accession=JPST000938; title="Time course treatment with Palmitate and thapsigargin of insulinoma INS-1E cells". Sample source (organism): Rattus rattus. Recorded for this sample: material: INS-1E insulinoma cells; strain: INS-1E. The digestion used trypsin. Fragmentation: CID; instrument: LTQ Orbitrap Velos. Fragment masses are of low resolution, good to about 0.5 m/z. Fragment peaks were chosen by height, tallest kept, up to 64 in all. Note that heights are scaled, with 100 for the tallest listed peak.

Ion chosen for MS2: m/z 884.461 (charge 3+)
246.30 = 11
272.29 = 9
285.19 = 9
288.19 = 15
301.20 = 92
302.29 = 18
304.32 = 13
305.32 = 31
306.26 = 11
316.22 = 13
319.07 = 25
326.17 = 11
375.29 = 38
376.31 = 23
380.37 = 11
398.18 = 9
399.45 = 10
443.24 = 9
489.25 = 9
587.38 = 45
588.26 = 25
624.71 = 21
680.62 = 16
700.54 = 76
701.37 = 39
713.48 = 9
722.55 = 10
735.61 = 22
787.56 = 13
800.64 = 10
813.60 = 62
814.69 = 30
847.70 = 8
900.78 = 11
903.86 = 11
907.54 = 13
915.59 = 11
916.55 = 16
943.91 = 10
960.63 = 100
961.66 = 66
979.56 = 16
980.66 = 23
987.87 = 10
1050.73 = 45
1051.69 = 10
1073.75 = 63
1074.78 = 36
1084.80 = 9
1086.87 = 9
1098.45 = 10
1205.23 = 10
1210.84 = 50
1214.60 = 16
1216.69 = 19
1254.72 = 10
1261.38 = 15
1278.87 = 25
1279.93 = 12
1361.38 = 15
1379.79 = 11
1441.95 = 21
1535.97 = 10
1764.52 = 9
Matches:
1. (itraq8)-LAM(ox)VEDAVEYHLFLIPDEAR, probability 0.99
PTMs: an iTRAQ 8-plex tag on the N-terminus and oxidation on M3
Matched intensity: 55%
Bonds covered: 13 of 19
Protein match: Ecdysoneless cell cycle regulator (Ecd, D3ZA55)
Location: 7-26
Identified fragments: 246.30 [y2]; 319.07 [b3++]; 375.29 [y3]; 587.38 [y5]; 700.54 [y6]; 701.37 [y6 isotope]; 735.61 [b4]; 813.60 [y7]; 814.69 [y7 isotope]; 960.63 [y8]; 961.66 [y8 isotope]; 979.56 [b6]; 1050.73 [b7]; 1051.69 [b7 isotope]; 1073.75 [y9]; 1074.78 [y9 isotope]; 1210.84 [y10]; 1278.87 [b9]; 1279.93 [b9 isotope]; 1441.95 [b10]